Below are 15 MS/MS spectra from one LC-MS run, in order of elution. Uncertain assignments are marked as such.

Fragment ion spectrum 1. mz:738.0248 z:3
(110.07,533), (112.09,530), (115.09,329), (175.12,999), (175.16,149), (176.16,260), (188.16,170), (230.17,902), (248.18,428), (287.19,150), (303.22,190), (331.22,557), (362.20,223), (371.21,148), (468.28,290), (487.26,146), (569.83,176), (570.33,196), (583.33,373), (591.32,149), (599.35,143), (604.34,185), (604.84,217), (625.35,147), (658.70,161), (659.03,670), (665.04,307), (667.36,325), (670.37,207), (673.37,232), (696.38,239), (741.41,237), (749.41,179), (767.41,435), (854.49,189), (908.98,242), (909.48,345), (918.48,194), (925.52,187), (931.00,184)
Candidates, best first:
  (tmt)-THTTALAGRSPS(ph)PAS(ph)GRR	45%
  (tmt)-THTTALAGRS(ph)PSPAS(ph)GRR	35%
  (tmt)-THTTALAGRS(ph)PS(ph)PASGRR	15%
Annotation, taking the likeliest candidate: 175.12 y1, 331.22 b1, 468.28 b2, 670.37 b4, 741.41 b5, 371.21 b5^2, 854.49 b6, 925.52 b7, 569.83 b9^2, 625.35 y6-98, 362.20 b5-18^2, 604.34 b10-18^2, 696.38 b12-98^2, 303.22 a1, 110.07 imm H, 112.09 imm R-17, 230.17 tag ion, 570.33 b9^2 isotope, 604.84 b10-18^2 isotope

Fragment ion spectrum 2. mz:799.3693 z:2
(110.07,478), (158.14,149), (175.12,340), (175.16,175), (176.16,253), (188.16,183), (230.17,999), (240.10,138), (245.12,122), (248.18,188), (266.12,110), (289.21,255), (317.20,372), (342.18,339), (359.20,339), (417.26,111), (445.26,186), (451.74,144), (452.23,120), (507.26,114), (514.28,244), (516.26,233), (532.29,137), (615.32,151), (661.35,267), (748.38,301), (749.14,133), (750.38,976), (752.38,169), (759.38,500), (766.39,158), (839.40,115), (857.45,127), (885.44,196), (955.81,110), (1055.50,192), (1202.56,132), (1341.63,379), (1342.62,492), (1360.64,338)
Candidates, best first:
  (tmt)-SQSFS(ph)HQQPSR	50%
  (tmt)-SQS(ph)FSHQQPSR	45%
Annotation, taking the likeliest candidate: 175.12 y1, 359.20 y3, 615.32 y5, 752.38 y6, 317.20 b1, 445.26 b2, 532.29 b3, 245.12 y2-17, 342.18 y3-17, 1055.50 y9-98, 514.28 b3-18, 661.35 b4-18, 748.38 b5-98, 885.44 b6-98, 507.26 b7-98^2, 289.21 a1, 417.26 a2, 750.38 p-98^2, 266.12 int(HQ), 110.07 imm H, 230.17 tag ion

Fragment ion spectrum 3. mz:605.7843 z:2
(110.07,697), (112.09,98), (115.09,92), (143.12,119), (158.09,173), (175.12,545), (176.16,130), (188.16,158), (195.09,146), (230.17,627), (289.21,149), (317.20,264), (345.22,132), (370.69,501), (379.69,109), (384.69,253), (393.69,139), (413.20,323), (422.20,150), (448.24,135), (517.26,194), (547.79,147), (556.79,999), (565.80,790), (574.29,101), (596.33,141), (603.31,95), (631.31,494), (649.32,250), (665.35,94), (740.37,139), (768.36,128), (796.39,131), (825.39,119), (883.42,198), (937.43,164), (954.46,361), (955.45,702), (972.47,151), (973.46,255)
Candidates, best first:
  (tmt)-SMS(ph)GGHGLR	99%
Annotation: 175.12 y1, 345.22 y3, 596.33 y6, 317.20 b1, 448.24 b2, 158.09 y1-17, 665.35 y7-98, 796.39 y8-98, 517.26 b3-98, 574.29 b4-98, 631.31 b5-98, 768.36 b6-98, 384.69 b6-98^2, 825.39 b7-98, 413.20 b7-98^2, 289.21 a1, 556.79 p-98^2, 195.09 int(GH), 110.07 imm H, 112.09 imm R-17, 230.17 tag ion

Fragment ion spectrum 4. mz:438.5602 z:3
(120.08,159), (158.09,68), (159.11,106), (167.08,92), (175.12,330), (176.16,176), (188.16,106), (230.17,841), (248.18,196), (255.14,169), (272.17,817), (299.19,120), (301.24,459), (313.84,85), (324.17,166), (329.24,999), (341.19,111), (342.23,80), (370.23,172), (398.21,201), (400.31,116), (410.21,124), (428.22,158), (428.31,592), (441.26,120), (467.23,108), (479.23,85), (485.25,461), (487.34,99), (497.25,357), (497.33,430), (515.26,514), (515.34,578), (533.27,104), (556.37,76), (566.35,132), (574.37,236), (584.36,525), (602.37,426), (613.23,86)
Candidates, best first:
  (tmt)-VVSSVSSS(ph)PR	95%
Annotation: 175.12 y1, 272.17 y2, 613.23 y5, 329.24 b1, 428.31 b2, 515.34 b3, 602.37 b4, 158.09 y1-17, 255.14 y2-17, 341.19 y3-98, 428.22 y4-98, 515.26 y5-98, 497.33 b3-18, 584.36 b4-18, 301.24 a1, 400.31 a2, 487.34 a3, 574.37 a4, 230.17 tag ion

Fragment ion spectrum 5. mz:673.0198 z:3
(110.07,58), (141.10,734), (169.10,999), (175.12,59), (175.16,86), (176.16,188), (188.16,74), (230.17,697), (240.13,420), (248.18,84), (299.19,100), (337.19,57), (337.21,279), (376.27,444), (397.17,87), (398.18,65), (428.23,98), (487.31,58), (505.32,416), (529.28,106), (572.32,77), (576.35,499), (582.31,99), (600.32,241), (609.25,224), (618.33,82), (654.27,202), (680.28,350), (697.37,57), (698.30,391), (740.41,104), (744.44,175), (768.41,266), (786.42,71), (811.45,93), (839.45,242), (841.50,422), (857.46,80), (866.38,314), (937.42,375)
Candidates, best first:
  (tmt)-S(ph)ETAPAAPAAPAPAEK(tmt)	90%
Annotation: 376.27 y1, 505.32 y2, 576.35 y3, 337.21 y4^2, 744.44 y5, 841.50 y6, 397.17 b1, 698.30 b4, 866.38 b6, 937.42 b7, 487.31 y2-18, 428.23 b2-98, 529.28 b3-98, 609.25 b3-18, 600.32 b4-98, 680.28 b4-18, 697.37 b5-98, 768.41 b6-98, 839.45 b7-98, 141.10 int(AP-28), 169.10 int(AP), 240.13 int(APA), 337.19 int(PAAP), 230.17 tag ion

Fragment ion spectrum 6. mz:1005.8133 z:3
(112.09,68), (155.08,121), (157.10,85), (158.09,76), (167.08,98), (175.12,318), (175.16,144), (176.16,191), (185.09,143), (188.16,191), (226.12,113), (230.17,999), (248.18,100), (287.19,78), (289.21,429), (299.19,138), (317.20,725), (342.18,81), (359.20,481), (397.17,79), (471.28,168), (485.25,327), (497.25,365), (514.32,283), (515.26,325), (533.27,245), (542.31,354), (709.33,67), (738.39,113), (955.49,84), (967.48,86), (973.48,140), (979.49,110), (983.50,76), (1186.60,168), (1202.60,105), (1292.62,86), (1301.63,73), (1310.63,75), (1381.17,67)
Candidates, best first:
  (tmt)-SPGAPSAGEAEARPSPSTT(ph)PLPDSSPSR	40%
  (tmt)-SPGAPSAGEAEARPS(ph)PSTTPLPDSSPSR	20%
  (tmt)-SPGAPSAGEAEARPSPS(ph)TTPLPDSSPSR	10%
  (tmt)-SPGAPS(ph)AGEAEARPSPSTTPLPDSSPSR	10%
  another sequence or form	20%
Annotation, taking the likeliest candidate: 175.12 y1, 359.20 y3, 533.27 y5, 955.49 y9, 317.20 b1, 471.28 b3, 542.31 b4, 983.50 b9, 158.09 y1-17, 342.18 y3-17, 515.26 y5-18, 289.21 a1, 514.32 a4, 155.08 int(PG), 157.10 int(PS-28), 167.08 int(PS-18), 185.09 int(PS), 226.12 int(PGA), 112.09 imm R-17, 230.17 tag ion

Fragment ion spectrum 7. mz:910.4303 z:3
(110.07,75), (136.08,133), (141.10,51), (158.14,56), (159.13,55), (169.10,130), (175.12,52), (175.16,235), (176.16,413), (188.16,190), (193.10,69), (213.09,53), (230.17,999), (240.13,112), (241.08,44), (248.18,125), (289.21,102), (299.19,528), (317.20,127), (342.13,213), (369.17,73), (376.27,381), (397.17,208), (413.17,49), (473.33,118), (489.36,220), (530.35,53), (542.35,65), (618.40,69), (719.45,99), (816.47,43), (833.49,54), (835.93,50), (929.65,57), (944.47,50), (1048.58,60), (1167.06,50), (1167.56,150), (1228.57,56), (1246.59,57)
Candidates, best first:
  (tmt)-S(ph)PGYESESSRYESQNTELK(tmt)	85%
  another sequence or form	15%
Annotation: 376.27 y1, 489.36 y2, 618.40 y3, 719.45 y4, 833.49 y5, 1048.58 y7, 835.93 y12^2, 1167.06 y18^2, 397.17 b1, 816.47 y5-17, 369.17 a1, 136.08 imm Y, 230.17 tag ion

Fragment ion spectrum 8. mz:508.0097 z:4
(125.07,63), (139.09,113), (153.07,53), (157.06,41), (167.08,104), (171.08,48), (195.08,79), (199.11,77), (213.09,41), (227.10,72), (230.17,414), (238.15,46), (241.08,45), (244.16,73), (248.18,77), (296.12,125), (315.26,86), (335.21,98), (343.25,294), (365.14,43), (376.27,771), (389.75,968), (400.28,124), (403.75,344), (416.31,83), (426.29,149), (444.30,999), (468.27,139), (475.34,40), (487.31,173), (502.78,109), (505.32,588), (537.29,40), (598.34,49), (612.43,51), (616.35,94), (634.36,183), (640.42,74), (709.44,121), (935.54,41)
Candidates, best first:
  (tmt)-LTPVS(ph)PESSSTEEK(tmt)	99%
Annotation: 376.27 y1, 505.32 y2, 634.36 y3, 343.25 b1, 444.30 b2, 640.42 b4, 487.31 y2-18, 244.16 y2-18^2, 616.35 y3-18, 426.29 b2-18, 709.44 b5-98, 935.54 b7-98, 315.26 a1, 416.31 a2, 612.43 a4, 199.11 int(TP), 227.10 int(PE), 230.17 tag ion

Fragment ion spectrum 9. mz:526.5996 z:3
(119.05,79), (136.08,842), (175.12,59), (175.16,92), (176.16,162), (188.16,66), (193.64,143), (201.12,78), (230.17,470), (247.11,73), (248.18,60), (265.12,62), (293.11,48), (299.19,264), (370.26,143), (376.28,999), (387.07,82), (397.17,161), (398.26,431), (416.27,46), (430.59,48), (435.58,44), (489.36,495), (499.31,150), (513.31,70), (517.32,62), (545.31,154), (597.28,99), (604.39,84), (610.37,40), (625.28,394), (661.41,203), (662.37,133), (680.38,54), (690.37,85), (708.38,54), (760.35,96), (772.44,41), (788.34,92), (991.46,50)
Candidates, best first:
  (tmt)-S(ph)VEYEGDLK(tmt)	99%
Annotation: 376.28 y1, 489.36 y2, 604.39 y3, 661.41 y4, 397.17 b1, 625.28 b3, 788.34 b4, 772.44 y5-18, 398.26 b2-98, 690.37 b4-98, 991.46 b7-98, 597.28 a3, 760.35 a4, 265.12 int(EY-28), 293.11 int(EY), 136.08 imm Y, 230.17 tag ion

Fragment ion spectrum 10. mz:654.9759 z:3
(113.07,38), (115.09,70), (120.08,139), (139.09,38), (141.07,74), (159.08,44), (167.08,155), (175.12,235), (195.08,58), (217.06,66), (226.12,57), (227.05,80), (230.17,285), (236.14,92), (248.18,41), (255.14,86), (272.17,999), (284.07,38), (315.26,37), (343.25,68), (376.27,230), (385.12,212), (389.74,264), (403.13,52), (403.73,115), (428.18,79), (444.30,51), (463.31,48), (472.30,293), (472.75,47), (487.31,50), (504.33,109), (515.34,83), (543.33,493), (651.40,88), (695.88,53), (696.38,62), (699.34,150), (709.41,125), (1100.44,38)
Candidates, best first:
  (tmt)-LEAPS(ph)PC(cam)SLPQSDPR	95%
Annotation: 175.12 y1, 272.17 y2, 699.34 y6, 343.25 b1, 472.30 b2, 543.33 b3, 255.14 y2-17, 709.41 b5-98, 315.26 a1, 444.30 a2, 515.34 a3, 226.12 int(PQ), 428.18 int(PQSD), 230.17 tag ion

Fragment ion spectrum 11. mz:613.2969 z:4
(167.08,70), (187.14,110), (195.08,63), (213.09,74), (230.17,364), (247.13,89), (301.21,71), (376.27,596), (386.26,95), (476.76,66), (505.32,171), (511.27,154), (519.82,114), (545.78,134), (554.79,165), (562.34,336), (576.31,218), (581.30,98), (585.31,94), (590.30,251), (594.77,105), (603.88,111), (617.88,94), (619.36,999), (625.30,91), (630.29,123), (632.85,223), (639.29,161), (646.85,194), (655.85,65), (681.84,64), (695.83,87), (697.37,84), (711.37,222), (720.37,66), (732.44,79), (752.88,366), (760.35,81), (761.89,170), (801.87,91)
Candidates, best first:
  (tmt)-ASQS(ph)RPNSS(ph)ALETLGGEK(tmt)	25%
  (tmt)-AS(ph)QSRPNSS(ph)ALETLGGEK(tmt)	25%
  (tmt)-ASQS(ph)RPNS(ph)SALETLGGEK(tmt)	20%
  (tmt)-AS(ph)QSRPNS(ph)SALETLGGEK(tmt)	20%
Annotation, taking the likeliest candidate: 376.27 y1, 505.32 y2, 562.34 y3, 619.36 y4, 732.44 y5, 301.21 b1, 585.31 b4-98, 476.76 b7-98^2, 639.29 b10-98^2, 695.83 b11-98^2, 760.35 b12-98^2, 230.17 tag ion

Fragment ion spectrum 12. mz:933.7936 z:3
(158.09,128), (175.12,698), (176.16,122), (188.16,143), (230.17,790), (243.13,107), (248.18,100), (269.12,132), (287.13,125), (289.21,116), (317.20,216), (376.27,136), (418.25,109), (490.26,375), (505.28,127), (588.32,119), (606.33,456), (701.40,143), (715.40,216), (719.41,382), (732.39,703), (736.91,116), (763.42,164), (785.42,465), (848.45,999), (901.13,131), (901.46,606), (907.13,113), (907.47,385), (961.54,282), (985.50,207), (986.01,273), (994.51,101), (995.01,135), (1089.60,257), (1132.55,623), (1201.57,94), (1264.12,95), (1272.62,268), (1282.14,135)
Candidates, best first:
  (tmt)-STSTLEIQPSRAS(ph)PTSDIESVER	99%
Annotation: 175.12 y1, 490.26 y4, 732.39 y6, 1132.55 y10, 317.20 b1, 418.25 b2, 505.28 b3, 606.33 b4, 719.41 b5, 848.45 b6, 961.54 b7, 1089.60 b8, 715.40 b11^2, 158.09 y1-17, 287.13 y2-17, 1201.57 y11-98, 588.32 b4-18, 701.40 b5-18, 785.42 b13-98^2, 985.50 b17-98^2, 289.21 a1, 901.13 p-98^3, 243.13 int(LE), 230.17 tag ion, 986.01 b17-98^2 isotope

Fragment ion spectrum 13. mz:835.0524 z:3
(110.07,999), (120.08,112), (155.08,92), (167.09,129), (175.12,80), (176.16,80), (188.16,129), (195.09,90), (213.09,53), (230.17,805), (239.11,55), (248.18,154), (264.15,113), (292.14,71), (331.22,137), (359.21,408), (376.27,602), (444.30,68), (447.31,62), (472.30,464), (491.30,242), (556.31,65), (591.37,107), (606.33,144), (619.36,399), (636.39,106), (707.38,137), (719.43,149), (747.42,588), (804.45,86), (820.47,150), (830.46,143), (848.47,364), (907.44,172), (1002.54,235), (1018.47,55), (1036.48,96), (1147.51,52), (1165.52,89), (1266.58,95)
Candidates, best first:
  (tmt)-ELFQTPGHTEES(ph)MTDDK(tmt)	95%
Annotation: 376.27 y1, 491.30 y2, 606.33 y3, 707.38 y4, 359.21 b1, 472.30 b2, 619.36 b3, 747.42 b4, 848.47 b5, 1002.54 b7, 907.44 y6-98, 1036.48 y7-98, 1165.52 y8-98, 1266.58 y9-98, 830.46 b5-18, 331.22 a1, 444.30 a2, 591.37 a3, 719.43 a4, 820.47 a5, 155.08 int(PG), 167.09 int(GH-28), 195.09 int(GH), 239.11 int(HT), 292.14 int(PGH), 110.07 imm H, 120.08 imm F, 230.17 tag ion

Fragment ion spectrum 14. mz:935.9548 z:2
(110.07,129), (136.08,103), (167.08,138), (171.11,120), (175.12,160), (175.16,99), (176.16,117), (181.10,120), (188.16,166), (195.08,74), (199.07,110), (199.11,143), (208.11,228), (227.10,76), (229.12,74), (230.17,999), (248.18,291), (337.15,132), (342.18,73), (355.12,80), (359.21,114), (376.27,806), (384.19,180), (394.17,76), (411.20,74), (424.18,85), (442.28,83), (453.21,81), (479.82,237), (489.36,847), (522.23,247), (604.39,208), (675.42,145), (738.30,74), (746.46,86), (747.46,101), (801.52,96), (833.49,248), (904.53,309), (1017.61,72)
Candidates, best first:
  (ac)-SSSS(ph)PTGQIASAADIK(tmt)	55%
  (ac)-SS(ph)SSPTGQIASAADIK(tmt)	15%
  (ac)-S(ph)SSSPTGQIASAADIK(tmt)	15%
  (ac)-SSSSPT(ph)GQIASAADIK(tmt)	10%
Annotation, taking the likeliest candidate: 376.27 y1, 489.36 y2, 604.39 y3, 675.42 y4, 746.46 y5, 833.49 y6, 904.53 y7, 1017.61 y8, 199.07 b2-18, 384.19 int(PTGQ), 230.17 tag ion

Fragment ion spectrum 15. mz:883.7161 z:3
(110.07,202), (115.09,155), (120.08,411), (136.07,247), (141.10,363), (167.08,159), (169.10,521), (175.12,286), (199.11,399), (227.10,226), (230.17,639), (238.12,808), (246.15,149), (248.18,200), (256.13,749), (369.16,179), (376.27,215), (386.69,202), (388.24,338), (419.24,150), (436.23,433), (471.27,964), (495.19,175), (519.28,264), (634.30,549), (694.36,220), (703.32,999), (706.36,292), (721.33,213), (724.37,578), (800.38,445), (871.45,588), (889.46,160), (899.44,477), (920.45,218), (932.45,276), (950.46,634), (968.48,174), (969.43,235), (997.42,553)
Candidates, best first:
  (tmt)-SAMDS(ph)PVPASMFAPEPSS(ph)PGAAR	70%
  (tmt)-SAMDS(ph)PVPASMFAPEPS(ph)SPGAAR	25%
Annotation, taking the likeliest candidate: 175.12 y1, 246.15 y2, 471.27 y5, 388.24 b2, 519.28 b3, 634.30 b4, 997.42 b7, 724.37 y8-98, 950.46 y10-98, 703.32 b5-98, 800.38 b6-98, 899.44 b7-98, 969.43 a7, 141.10 int(PA-28), 169.10 int(PA), 199.11 int(PE-28), 227.10 int(PE), 238.12 int(PAS-18), 256.13 int(PAS), 120.08 imm F, 230.17 tag ion

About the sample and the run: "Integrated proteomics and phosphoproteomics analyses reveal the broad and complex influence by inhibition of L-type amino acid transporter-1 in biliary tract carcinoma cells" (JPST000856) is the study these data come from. The biological source of the sample is Homo sapiens. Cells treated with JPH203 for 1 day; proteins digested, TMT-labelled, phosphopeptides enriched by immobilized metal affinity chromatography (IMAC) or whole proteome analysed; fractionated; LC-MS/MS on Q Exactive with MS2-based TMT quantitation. Sample details: strain: KKU-213; material: biliary tract cancer cells; extract: IMAC phosphopeptide enrichment. Protease for the digest: trypsin. Acquisition instrument: Q Exactive.